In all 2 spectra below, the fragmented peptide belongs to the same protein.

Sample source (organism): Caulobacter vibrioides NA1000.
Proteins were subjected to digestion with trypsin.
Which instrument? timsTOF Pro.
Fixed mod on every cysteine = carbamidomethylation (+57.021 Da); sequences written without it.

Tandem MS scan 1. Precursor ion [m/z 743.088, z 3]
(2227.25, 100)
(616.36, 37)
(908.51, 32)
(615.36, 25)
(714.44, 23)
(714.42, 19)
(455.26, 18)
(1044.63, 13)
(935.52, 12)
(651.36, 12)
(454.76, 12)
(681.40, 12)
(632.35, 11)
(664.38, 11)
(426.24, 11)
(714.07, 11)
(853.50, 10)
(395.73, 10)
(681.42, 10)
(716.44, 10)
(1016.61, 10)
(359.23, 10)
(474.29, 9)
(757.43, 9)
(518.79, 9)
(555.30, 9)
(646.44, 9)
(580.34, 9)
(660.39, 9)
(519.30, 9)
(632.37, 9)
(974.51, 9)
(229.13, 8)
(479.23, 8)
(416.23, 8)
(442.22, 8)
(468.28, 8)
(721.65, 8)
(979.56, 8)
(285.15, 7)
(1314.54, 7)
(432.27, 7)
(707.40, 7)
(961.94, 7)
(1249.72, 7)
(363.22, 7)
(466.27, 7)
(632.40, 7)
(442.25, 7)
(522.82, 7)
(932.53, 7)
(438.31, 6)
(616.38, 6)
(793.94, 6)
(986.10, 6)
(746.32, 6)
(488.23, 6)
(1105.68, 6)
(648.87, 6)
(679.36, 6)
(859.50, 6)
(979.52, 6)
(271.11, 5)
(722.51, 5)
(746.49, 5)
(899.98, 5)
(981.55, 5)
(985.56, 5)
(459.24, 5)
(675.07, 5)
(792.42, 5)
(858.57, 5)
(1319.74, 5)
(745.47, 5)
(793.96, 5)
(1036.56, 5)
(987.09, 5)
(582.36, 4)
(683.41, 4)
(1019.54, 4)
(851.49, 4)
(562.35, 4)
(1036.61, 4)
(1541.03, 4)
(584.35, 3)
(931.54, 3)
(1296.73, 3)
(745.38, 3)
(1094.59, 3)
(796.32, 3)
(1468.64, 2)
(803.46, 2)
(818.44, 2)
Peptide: ADAPRPPLLLFGAGHVGQAIAR, secure
Ion assignments:
ion	m/z
p	2227.25
y9	908.51
y6	615.36
y7	714.42
b10	1044.63
y9++	454.76
y8++	426.24
y3	359.23
y11++	518.79
b13++	660.39
y2-NH3	229.13
y10	979.56
b9++	466.27
b10++	522.82
y13++	648.87
y19++	985.56
b13	1319.74
y11	1036.56
y11-NH3	1019.54
y8	851.49
b9	931.54
y13	1296.73
b8	818.44

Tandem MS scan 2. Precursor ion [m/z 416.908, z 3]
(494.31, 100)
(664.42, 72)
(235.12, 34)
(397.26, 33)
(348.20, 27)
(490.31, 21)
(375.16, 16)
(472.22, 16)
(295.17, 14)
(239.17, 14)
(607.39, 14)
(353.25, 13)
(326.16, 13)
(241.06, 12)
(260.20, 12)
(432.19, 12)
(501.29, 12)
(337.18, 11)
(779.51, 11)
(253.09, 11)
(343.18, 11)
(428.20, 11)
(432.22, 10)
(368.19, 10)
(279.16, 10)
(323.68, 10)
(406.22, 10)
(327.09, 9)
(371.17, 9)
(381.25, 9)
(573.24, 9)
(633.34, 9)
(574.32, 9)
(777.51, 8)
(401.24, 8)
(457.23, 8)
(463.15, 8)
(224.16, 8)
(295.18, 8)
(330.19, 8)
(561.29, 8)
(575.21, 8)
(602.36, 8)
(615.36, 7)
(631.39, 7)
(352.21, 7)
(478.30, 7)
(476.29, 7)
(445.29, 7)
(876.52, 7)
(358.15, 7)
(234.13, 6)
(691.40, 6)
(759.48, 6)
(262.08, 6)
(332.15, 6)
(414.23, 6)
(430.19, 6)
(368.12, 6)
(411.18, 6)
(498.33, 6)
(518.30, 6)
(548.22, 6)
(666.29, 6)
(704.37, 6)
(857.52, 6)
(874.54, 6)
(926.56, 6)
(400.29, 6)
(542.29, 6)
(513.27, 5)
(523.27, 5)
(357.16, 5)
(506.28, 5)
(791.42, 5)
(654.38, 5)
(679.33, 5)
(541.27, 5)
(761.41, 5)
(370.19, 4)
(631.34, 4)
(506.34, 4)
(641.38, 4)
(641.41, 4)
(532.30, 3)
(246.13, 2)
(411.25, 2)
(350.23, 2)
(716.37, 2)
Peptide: LTCPIGLPHLK, secure
Ion assignments:
ion	m/z
y4	494.31
y6	664.42
y3	397.26
internal-LPH	348.20
b4	472.22
y5	607.39
internal-CPIG	428.20
internal-PIGL	381.25
y7	777.51
internal-PIGLP	478.30
y8-NH3	857.52
y8	874.54
b3-H2O	357.16

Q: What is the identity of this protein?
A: Xanthine dehydrogenase accessory protein XdhC (CCNA_02700, A0A0H3C9S7).

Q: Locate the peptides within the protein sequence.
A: ADAPRPPLLLFGAGHVGQAIAR (173-194), LTCPIGLPHLK (294-304).

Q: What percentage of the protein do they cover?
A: 33 of 338 amino acid residues (10%).